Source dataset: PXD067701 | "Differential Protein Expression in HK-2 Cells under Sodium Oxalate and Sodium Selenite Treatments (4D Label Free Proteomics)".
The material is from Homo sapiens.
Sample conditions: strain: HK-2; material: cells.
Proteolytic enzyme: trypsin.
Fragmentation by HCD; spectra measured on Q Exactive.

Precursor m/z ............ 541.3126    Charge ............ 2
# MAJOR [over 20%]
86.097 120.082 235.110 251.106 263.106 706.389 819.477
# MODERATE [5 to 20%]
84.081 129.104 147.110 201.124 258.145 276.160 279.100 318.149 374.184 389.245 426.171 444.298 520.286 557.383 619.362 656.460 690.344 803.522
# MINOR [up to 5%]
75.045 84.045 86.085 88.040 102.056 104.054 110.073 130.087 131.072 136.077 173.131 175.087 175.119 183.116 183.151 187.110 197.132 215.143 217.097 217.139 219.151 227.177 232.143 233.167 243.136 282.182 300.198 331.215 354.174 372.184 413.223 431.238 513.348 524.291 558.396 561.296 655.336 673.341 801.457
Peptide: DYFVLLVGR
Assignment confidence: 95%
Molecular formula: C52H80N12O13
Monoisotopic mass: 1080.5968 Da
Precursor error: +12.8 ppm
Explained intensity: 33%
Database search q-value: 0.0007
From protein: Molybdate-anion transporter (MFSD5, Q6N075)
Protein positions: 126-134
Species: Homo sapiens
Cleavage: one end was not made by the enzyme
Peak identities:
immonium L/I: 86.097
a1+: 88.040
immonium F: 120.082
immonium Y: 136.077
y1+: 175.119
y2+: 232.143
a2+: 251.106
b2+: 279.100
y3+: 331.215
b3+: 426.171
y4+: 444.298
y5+: 557.383
y7+: 803.522